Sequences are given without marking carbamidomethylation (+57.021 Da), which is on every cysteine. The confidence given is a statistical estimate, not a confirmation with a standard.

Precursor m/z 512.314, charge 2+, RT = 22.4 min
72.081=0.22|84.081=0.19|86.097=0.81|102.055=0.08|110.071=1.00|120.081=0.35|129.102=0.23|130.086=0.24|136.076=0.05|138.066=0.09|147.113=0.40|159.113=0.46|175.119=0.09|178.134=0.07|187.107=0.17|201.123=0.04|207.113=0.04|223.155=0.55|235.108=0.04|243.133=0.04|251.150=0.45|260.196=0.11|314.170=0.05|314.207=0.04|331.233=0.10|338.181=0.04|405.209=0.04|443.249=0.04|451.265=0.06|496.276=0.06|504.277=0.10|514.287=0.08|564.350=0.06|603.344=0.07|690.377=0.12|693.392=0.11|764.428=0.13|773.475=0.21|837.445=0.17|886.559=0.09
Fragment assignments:
147.113 y1
260.196 y2
331.233 y3
773.475 y7
886.559 y8
251.150 b2
338.181 b3
451.265 b4
564.350 b5
693.392 b6
764.428 b7
129.102 y1-H2O
130.086 y1-NH3
314.207 y3-NH3
443.249 y4-NH3
223.155 a2
201.123 int(LS)
243.133 int(LE)
314.170 int(LEA)
84.081 Imm-K-NH3
86.097 Imm-L/I
102.055 Imm-E
110.071 Imm-H
Sequence: HLSLLEAIK
Estimated confidence: very high
Chemical formula: C47H82N12O13
Matched intensity: 70%
Backbone bonds with an ion: 8 of 8
Source protein: 4-hydroxythreonine-4-phosphate dehydrogenase (pdxA, B5Y706)
Taxon: Coprothermobacter proteolyticus
Precursor neutral mass: 1022.613 Da
Order taken from the database: none

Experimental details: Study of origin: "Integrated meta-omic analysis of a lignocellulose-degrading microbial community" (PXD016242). A cellulose-degrading, methane-producing microbial consortium (SEM1b) enriched from a biogas reactor was grown on spruce cellulose and sampled over its life cycle at eight time points in triplicate flasks. Metaproteomics, with metatranscriptomics and metabolomics, was used to estimate absolute protein and RNA levels and protein-to-RNA ratios per population over time. Sample details: organism: SEM1b microbial consortium (Ruminiclostridium thermocellum, Coprothermobacter proteolyticus, Methanothermobacter thermautotrophicus and others); material: cells from culture; medium: spruce cellulose medium; time: 13 h. The digest was prepared with trypsin. Recorded with HCD fragmentation (instrument: Q Exactive).